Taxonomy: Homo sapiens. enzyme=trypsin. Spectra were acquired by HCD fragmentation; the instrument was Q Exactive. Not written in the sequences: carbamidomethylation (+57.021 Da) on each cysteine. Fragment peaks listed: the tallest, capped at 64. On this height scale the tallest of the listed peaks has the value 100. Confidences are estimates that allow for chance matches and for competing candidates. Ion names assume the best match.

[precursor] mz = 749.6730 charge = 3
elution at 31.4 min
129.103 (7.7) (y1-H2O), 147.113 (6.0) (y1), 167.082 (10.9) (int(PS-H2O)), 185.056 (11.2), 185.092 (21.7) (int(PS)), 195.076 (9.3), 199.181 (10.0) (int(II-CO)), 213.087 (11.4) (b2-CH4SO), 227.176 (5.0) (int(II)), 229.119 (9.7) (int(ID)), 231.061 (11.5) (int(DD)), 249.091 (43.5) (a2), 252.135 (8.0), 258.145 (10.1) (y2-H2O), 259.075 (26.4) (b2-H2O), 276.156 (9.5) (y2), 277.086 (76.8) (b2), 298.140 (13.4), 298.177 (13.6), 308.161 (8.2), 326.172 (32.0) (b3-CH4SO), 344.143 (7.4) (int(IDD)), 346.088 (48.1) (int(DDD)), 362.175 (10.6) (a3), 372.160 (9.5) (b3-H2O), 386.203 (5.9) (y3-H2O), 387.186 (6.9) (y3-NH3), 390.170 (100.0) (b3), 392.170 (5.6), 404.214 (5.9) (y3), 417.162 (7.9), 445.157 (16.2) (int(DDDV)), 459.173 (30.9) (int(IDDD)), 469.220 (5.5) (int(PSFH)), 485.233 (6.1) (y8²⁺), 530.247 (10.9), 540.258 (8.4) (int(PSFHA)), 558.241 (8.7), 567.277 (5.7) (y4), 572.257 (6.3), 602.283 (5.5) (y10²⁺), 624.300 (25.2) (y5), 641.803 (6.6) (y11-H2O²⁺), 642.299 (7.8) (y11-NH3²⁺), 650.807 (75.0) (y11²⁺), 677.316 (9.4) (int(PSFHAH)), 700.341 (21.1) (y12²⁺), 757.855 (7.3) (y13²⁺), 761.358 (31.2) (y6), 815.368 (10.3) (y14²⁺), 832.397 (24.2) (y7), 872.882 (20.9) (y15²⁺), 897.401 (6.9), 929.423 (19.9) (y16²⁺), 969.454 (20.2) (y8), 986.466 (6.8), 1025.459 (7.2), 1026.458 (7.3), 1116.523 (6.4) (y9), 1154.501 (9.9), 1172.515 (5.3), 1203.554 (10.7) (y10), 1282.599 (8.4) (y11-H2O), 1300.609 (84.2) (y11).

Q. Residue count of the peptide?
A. 19 residues.

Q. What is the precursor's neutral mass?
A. (m/z − 1.00728) × 3 = 2245.997 Da.

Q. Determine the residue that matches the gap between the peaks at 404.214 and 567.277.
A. The observed gap, 163.063, agrees with the residue mass of tyrosine (Y), 163.063.

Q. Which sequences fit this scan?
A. M[+15.9949]EIIDDDVPSFHAHGYQEK
ID confidence: high, 99%

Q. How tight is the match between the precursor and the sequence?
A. Theory gives m/z 749.6723; the error is then +1.0 ppm.

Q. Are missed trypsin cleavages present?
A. There are none.

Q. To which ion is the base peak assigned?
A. That peak, m/z 390.170, is b3: the first 3 residues (MEI), charge 1+.